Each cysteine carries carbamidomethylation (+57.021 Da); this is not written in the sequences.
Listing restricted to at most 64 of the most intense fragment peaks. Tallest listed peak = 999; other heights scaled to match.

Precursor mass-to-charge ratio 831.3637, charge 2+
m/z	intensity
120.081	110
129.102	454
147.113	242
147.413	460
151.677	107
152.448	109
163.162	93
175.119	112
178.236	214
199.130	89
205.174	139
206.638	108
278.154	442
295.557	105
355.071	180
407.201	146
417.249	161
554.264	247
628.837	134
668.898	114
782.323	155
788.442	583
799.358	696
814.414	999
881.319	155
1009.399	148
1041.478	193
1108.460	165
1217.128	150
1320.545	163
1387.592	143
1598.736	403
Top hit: KM[Oxidation]ESEMEQVFEMK
Confidence: probable
Modifications: oxidation on M2 | Molecular formula: C69H112N16O25S3 | Mass error: -1.1 ppm | Intensity explained: 28% | Bonds covered: 6 of 12 | Precursor neutral mass: 1660.713 Da | Residues the ladder does not order: K1-E5, M6-Q8
Ions assigned: 120.081 = imm. F, 129.102 = y1-H2O, 147.113 = y1, 278.154 = y2, 407.201 = y3, 554.264 = y4, 1009.399 = b8, 1041.478 = y8, 1108.460 = b9

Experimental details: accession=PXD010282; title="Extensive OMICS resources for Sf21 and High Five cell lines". Species listed for the study: Spodoptera frugiperda and Trichoplusia ni. The sample: strain: High Five; material: cells; extract: tryptic peptides, high pH reversed-phase prefractionated; method: MaxQuant Andromeda peak list, HCD FTMS. Digestion was done with trypsin. These are deconvoluted peaks, so an ion of higher charge, the precursor included, can appear at its 1+ m/z.